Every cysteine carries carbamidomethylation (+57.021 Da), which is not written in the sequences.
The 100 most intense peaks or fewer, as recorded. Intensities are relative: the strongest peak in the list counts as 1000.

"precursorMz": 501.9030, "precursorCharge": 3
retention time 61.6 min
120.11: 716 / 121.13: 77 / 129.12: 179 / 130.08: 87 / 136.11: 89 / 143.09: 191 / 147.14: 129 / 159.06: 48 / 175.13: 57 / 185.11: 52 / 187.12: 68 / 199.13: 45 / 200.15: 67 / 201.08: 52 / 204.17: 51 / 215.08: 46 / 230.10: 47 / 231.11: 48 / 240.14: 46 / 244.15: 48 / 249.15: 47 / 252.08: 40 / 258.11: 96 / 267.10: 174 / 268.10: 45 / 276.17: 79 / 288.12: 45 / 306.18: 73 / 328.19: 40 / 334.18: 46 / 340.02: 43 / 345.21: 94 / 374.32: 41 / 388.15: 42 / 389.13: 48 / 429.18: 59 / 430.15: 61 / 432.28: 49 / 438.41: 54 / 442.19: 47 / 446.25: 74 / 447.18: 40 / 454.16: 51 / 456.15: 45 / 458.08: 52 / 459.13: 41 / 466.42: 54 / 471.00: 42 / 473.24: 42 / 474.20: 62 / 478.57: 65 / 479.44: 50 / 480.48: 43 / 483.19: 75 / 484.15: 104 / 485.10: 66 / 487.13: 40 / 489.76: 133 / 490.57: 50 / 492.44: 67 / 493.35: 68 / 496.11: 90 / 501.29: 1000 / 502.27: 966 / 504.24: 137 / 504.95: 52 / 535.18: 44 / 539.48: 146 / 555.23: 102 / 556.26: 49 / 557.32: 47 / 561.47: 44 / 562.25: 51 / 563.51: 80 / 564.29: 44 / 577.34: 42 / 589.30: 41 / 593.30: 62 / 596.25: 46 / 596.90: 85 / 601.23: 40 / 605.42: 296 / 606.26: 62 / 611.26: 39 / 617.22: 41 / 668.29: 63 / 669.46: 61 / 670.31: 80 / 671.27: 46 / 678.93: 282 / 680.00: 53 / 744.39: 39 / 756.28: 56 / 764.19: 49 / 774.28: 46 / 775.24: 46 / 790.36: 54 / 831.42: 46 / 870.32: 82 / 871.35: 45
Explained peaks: {"147.14": "y1 +K", "276.17": "y2 +E", "446.25": "y4 +GL", "593.30": "y5 +F", "870.32": "y7 +NY", "504.24": "y8(2+) +H", "605.42": "y10(2+) +SD", "678.93": "y11(2+) +F", "129.12": "y1-18", "258.11": "y2-18", "429.18": "y4-17", "267.10": "a2", "496.11": "p-18(3+)", "120.11": "F immonium", "136.11": "Y immonium", "871.35": "y7 iso1"}
Putative peptide: FFSDHNYFGLEK (99%)
Modifications: none
Formula: C72H94N16O20
Calculated mass: 1502.6830 Da
Matched intensity: 28%
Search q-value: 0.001
Residues whose order the peaks leave open: S3-D4, N6-Y7, G9-L10

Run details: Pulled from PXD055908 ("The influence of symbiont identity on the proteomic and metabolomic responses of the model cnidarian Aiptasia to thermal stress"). Biological source: Exaiptasia diaphana. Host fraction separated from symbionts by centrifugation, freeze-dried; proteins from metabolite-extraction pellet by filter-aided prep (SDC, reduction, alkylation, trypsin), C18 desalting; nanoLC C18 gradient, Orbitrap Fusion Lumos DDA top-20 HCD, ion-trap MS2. Experimental condition: material: host tissue fraction (symbionts removed). The digestion used trypsin. Instrument: Orbitrap Fusion Lumos; fragmentation: HCD. The fragment scans are low resolution (about ±0.5 m/z).